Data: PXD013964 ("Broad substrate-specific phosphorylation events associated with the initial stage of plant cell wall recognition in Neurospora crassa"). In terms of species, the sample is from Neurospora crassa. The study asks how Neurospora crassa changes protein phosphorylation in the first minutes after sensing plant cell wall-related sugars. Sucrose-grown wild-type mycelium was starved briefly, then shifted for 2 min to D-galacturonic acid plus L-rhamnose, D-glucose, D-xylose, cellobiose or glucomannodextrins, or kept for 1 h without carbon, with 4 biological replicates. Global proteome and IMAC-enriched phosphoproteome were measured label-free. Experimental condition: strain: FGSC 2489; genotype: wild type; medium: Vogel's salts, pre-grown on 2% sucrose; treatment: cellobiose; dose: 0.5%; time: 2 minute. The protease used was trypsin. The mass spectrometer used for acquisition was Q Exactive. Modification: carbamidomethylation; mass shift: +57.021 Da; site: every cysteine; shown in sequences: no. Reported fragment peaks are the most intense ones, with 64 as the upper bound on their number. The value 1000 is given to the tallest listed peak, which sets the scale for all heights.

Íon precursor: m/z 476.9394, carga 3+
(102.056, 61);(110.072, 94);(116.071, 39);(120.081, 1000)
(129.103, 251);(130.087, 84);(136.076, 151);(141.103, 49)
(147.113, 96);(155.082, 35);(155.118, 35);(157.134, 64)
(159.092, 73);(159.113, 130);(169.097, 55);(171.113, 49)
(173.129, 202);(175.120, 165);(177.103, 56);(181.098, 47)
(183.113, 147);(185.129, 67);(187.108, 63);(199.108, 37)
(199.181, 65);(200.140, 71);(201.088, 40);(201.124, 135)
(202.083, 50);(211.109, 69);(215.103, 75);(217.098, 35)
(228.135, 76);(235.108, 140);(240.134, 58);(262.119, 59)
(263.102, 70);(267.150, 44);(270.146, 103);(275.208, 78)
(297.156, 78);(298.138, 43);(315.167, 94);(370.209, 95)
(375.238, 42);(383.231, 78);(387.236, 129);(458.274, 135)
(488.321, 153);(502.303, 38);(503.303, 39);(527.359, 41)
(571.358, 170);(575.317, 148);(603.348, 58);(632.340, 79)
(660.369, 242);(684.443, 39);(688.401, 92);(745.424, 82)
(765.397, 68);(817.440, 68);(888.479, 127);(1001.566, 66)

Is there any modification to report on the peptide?
None.

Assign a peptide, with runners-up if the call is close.
#1 LNSLLAEIGNEKK, 99%

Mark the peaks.
y1 +K 147.113
y2 +K 275.208
y5 +GNE 575.317
y6 +I 688.401
y7 +E 817.440
y8 +A 888.479
y9 +L 1001.566
b2 +LN 228.135
b3 +S 315.167
y1-H2O 129.103
y1-NH3 130.087
b2-NH3 211.109
b3-H2O 297.156
b3-NH3 298.138
a2 200.140
imm. E 102.056